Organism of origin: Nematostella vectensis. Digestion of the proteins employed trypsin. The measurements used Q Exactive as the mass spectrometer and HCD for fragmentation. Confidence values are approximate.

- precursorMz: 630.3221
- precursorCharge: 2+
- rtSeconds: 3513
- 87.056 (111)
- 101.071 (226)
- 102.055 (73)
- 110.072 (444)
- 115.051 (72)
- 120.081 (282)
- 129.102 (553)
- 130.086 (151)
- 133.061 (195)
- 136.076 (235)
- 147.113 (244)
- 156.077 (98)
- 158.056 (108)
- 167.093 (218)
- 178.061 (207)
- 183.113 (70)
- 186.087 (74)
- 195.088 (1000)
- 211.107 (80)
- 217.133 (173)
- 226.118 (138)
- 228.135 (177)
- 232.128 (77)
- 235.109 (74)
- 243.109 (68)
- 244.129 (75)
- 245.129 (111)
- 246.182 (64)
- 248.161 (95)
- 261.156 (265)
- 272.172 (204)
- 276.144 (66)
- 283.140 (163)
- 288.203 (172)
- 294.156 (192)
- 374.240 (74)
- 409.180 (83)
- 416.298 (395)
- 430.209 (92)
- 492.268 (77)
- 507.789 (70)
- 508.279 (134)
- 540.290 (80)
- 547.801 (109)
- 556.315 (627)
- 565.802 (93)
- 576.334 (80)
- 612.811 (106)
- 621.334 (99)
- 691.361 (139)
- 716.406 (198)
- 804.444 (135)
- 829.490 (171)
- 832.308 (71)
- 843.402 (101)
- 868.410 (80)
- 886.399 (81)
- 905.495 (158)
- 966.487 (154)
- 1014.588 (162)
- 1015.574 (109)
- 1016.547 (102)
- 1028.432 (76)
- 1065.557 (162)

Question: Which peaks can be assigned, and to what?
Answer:
147.113	y1
261.156	y2
374.240	y3
966.487	y8
1065.557	y9
195.088	b2
294.156	b3
409.180	b4
886.399	b8
129.102	y1-H2O
130.086	y1-NH3
244.129	y2-NH3
276.144	b3-H2O
167.093	a2
87.056	immonium N
110.072	immonium H
136.076	immonium Y

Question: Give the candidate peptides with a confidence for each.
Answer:
#1 GHVDLNSYINK, 0.99

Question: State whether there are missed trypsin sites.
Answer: It has none.

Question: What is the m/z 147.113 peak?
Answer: m/z 147.113 is assigned as y1, that is, the last residue (K), charge 1+.

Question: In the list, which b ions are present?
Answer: b2, b3, b4 and b8.